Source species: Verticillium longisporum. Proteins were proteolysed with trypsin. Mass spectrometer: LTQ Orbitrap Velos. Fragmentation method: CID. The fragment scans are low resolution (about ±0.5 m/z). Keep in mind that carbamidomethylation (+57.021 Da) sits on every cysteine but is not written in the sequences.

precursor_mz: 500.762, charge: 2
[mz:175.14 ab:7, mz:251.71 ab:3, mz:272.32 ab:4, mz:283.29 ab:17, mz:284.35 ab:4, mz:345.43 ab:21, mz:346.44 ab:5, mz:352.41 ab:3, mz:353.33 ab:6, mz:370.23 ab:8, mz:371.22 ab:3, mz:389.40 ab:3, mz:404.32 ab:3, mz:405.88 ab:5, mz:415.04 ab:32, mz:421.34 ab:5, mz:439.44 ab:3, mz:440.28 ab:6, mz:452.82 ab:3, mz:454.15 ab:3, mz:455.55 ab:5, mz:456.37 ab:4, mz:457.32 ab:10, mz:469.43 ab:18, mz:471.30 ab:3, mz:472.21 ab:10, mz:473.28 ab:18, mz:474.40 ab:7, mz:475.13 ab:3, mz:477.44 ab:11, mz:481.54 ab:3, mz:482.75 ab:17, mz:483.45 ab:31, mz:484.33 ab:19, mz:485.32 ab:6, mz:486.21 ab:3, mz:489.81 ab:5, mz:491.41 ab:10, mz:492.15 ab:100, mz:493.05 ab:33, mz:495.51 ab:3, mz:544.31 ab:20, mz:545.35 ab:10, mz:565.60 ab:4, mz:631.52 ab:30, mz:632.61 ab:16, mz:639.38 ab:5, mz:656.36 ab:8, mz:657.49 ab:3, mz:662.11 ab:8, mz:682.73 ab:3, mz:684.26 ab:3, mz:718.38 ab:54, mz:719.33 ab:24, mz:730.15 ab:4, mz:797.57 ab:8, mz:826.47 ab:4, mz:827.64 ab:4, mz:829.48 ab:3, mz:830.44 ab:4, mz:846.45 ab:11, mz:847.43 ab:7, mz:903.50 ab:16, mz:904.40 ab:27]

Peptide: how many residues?
10 residues long.

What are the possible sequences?
1. PGQSSAQGLR: 99%

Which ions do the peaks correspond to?
492.15: precursor-18^2 | 718.38: y7 | 631.52: y6 | 719.33: y7 M+1 | 345.43: y3 | 544.31: y5 | 473.28: y4 | 283.29: b3 | 632.61: y6 M+1 | 903.50: y9 | 846.45: y8 | 457.32: b5 | 545.35: y5 M+1 | 370.23: b4 | 656.36: b7 | 474.40: y4 M+1 | 847.43: y8 M+1 | 175.14: y1 | 440.28: b5-17 | 353.33: b4-17 | 639.38: b7-17 | 826.47: b9 | 829.48: y8-17 | 657.49: b7 M+1